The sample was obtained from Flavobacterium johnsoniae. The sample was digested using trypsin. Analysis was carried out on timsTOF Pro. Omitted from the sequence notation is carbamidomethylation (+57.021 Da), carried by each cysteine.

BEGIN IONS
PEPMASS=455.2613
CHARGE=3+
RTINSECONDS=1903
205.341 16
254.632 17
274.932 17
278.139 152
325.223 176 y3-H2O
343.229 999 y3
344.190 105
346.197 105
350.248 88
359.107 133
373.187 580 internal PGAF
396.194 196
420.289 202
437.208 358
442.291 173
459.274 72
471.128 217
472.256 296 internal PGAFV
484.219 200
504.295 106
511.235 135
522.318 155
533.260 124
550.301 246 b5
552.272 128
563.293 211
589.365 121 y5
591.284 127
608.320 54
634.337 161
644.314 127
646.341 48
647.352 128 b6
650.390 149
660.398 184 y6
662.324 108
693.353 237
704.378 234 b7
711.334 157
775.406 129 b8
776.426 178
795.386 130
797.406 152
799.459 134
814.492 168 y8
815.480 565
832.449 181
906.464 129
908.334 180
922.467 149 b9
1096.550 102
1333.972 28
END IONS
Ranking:
#1 LLGHEPGAFVPVK	confident
Modifications: none
Formula: C65H102N16O16
Monoisotopic mass: 1362.7660 Da
Precursor mass error: -2.9 ppm
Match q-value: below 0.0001
Species: Flavobacterium johnsoniae